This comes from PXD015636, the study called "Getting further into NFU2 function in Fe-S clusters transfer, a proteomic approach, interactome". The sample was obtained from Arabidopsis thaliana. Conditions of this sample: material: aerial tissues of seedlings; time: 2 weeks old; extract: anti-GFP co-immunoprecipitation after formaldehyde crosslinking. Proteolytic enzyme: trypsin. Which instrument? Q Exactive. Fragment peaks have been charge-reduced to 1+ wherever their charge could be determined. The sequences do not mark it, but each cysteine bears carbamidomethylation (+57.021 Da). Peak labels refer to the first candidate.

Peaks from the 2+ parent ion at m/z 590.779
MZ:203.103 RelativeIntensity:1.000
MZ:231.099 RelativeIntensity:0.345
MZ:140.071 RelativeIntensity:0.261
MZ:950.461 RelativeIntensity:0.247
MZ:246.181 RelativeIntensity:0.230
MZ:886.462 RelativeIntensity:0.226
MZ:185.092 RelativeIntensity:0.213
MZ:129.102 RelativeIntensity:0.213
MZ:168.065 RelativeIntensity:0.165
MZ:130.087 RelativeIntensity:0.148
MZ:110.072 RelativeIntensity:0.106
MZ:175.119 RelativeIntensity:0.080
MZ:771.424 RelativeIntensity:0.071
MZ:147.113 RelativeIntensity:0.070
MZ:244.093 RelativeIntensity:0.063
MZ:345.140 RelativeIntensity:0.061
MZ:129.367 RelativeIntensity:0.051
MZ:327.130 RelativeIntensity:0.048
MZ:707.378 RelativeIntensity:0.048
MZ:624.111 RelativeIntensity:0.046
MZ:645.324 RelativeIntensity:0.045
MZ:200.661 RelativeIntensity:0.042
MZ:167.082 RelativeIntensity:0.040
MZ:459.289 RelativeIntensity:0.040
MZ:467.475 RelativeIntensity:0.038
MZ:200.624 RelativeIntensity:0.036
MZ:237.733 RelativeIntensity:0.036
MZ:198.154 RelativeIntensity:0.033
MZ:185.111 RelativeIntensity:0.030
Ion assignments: 147.113: y1 +K | 246.181: y2 +V | 459.289: y4 +NV | 707.378: y6 +TM(+15.99) | 950.461: y8 +DQ | 231.099: b2 +TE | 129.102: y1-H2O | 130.087: y1-NH3 | 886.462: y8-CH4SO | 203.103: a2 | 244.093: int(DQ) | 327.130: int(DQT-H2O) | 345.140: int(DQT)
Proposed peptide: TEDQTM(+15.99)NVVK
Confidence: near certain, 99%
Modified residues: oxidation on M6 | Monoisotopic mass: 1179.5442 Da | Explained intensity: 68% | Bond coverage: 5 of 9 | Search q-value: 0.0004 | Observed mass: 1179.543 Da